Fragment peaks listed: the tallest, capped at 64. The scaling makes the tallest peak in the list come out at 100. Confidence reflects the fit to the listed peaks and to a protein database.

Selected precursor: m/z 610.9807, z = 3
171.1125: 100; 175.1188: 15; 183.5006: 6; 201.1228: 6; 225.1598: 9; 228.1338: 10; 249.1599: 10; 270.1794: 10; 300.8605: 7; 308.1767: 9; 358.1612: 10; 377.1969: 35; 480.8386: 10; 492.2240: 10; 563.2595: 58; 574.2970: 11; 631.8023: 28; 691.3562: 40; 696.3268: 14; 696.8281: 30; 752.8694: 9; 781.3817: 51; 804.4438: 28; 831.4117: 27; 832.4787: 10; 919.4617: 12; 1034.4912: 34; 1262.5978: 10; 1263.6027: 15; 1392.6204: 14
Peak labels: 175.1188 y1, 377.1969 y3, 492.2240 y4, 563.2595 y5, 691.3562 y6, 804.4438 y7, 919.4617 y8, 1034.4912 y9, 574.2970 y10(2+), 1262.5978 y11, 631.8023 y11(2+), 696.3268 y12(2+), 752.8694 y13(2+), 781.3817 y14(2+), 171.1125 b2, 270.1794 b3, 228.1338 int. AVG, 358.1612 int. LED, 1263.6027 y11 M+1
Putative peptide: VAVGLEDLDDLKADMAR (firm)
Mods: none
Formula: C77H131N21O28S
Matched intensity: 78%
Protein: O-succinylhomoserine sulfhydrylase (metZ, P55218)
Protein positions: 382-398
Taxon: Pseudomonas aeruginosa
Stretches of unproven order: V1-A2, M15-A16

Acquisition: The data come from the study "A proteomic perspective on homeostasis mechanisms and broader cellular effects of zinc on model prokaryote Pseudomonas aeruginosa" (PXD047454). The sample originates from Pseudomonas aeruginosa PAO1. Sample details: material: cells; medium: M9 minimal medium; time: 16 h (mid-log phase). The sample was digested using trypsin. Mass spectrometer used: Q Exactive.